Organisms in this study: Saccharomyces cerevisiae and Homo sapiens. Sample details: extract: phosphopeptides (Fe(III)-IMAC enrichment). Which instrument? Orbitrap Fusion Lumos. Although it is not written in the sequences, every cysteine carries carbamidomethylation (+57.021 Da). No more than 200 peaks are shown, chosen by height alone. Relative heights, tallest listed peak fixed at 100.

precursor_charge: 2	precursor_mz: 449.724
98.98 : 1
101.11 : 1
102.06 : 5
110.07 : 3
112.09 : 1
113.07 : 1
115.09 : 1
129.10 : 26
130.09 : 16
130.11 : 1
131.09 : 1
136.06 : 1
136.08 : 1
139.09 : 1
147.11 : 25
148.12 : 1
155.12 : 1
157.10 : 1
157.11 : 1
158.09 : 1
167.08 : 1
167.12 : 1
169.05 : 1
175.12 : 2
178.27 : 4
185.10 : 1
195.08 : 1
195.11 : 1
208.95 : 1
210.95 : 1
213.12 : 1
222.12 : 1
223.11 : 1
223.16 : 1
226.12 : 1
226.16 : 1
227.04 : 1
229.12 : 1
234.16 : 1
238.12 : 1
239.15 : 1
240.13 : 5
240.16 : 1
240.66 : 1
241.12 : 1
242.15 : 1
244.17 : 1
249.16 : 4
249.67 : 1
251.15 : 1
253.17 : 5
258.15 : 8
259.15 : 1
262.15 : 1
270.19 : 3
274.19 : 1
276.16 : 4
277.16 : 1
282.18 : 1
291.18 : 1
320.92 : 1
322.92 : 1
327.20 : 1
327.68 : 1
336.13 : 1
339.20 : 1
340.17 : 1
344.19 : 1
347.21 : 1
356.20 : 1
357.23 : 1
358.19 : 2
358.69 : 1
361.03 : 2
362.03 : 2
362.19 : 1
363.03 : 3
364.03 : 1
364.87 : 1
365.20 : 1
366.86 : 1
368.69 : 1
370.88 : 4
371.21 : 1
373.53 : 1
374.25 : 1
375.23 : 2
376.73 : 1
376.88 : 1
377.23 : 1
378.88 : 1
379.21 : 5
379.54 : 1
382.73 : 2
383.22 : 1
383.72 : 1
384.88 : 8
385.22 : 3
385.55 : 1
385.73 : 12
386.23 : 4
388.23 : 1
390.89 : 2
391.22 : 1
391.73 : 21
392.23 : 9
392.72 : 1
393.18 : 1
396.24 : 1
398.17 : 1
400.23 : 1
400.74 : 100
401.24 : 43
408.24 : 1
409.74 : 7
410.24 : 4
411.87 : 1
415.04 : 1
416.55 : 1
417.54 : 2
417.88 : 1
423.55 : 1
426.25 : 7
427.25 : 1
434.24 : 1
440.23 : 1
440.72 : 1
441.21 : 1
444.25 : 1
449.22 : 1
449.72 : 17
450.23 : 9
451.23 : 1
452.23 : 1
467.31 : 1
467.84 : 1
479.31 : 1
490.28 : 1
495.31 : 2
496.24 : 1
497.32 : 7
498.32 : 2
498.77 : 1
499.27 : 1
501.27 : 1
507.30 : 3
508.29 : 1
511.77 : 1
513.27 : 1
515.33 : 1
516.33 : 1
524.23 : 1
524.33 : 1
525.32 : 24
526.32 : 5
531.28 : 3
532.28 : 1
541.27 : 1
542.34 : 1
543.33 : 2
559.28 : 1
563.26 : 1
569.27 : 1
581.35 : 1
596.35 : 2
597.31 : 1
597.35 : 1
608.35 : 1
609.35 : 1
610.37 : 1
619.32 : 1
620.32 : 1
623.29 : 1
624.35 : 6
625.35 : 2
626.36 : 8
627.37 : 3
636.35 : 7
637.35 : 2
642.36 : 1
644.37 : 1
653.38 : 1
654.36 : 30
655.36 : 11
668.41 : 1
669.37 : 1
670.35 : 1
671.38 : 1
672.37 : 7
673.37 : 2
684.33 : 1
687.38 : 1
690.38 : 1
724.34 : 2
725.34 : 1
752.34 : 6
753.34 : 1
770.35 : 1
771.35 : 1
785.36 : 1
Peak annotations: -
Shortlist: no peptide assigned